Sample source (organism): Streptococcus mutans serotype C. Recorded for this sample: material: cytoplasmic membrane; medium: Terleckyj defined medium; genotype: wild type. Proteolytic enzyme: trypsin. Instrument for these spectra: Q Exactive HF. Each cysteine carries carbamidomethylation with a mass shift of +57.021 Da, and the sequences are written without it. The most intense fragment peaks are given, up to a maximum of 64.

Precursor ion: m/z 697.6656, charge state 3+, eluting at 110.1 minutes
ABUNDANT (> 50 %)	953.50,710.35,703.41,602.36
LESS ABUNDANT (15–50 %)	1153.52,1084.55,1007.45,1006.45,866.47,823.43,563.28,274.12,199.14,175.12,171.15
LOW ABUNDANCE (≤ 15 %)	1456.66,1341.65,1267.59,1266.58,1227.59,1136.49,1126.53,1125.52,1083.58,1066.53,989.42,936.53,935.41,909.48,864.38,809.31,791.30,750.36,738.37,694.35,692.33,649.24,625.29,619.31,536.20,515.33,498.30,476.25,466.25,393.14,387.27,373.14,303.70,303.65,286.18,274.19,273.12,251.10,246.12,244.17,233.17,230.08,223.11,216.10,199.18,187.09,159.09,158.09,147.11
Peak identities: 175.12 is y1 | 274.19 is y2 | 387.27 is y3 | 515.33 is y4 | 602.36 is y5 | 703.41 is y6 | 866.47 is y7 | 953.50 is y8 | 1084.55 is y9 | 1227.59 is y10 | 1341.65 is y11 | 199.14 is b2 | 286.18 is b3 | 864.38 is b7 | 1007.45 is b8 | 158.09 is y1-NH3 | 1066.53 is y9-H2O | 171.15 is a2 | 216.10 is internal SQ | 223.11 is internal SY-CO | 230.08 is internal DN | 246.12 is internal SW-CO | 251.10 is internal SY | 274.12 is internal SW | 373.14 is internal DNE(me) | 393.14 is internal YDN | 536.20 is internal YDNE(me) | 159.09 is W immonium
Sequences that fit:
* VVSWYDNE(me)MSYTSQLVR | 90%
Mods: methylation on E8
Precursor error: -1.4 ppm
Explained intensity: 60%
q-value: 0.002
Taxon: Streptococcus mutans
Observed mass: 2089.975 Da
Residues whose order the peaks leave open: W4-D6